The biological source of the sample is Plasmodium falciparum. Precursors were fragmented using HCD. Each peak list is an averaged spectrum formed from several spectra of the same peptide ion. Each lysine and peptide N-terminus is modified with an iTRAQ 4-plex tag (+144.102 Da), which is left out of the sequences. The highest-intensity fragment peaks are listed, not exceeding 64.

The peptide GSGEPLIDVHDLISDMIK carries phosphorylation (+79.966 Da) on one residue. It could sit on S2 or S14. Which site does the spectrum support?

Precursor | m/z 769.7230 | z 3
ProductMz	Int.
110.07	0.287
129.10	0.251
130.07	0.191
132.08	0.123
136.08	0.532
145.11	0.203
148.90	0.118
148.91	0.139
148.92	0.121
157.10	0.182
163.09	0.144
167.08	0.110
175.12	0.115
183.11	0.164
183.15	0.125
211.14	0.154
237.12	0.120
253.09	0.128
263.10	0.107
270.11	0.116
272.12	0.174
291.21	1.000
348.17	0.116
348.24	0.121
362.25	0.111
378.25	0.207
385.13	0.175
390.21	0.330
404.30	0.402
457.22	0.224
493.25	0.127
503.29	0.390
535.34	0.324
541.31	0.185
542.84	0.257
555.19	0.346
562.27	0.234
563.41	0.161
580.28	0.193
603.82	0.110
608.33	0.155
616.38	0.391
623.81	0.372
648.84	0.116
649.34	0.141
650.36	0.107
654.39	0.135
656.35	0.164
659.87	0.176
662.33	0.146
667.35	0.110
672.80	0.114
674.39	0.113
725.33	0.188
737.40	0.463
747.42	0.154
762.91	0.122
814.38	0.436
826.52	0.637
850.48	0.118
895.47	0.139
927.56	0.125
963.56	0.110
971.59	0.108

The site that agrees with b4 at 555.19, y9^2+ at 608.33 and y5 at 737.40 is S2 and not S14. The site turns out to be S2: GS(+79.97)GEPLIDVHDLISDMIK.

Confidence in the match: near certain
Fragment annotation: {"291.21": "y1", "737.40": "y5", "404.30": "y2", "623.81": "b11-H3PO4^2+", "555.19": "b4", "535.34": "y3", "110.07": "Imm-H", "457.22": "b4-H3PO4", "145.11": "intact tag", "608.33": "y9^2+", "649.34": "y10-NH3^2+", "895.47": "b8-H3PO4", "762.91": "y12-H2O^2+", "850.48": "y6", "672.80": "b11^2+", "963.56": "y7", "667.35": "b6-H3PO4", "650.36": "y4"}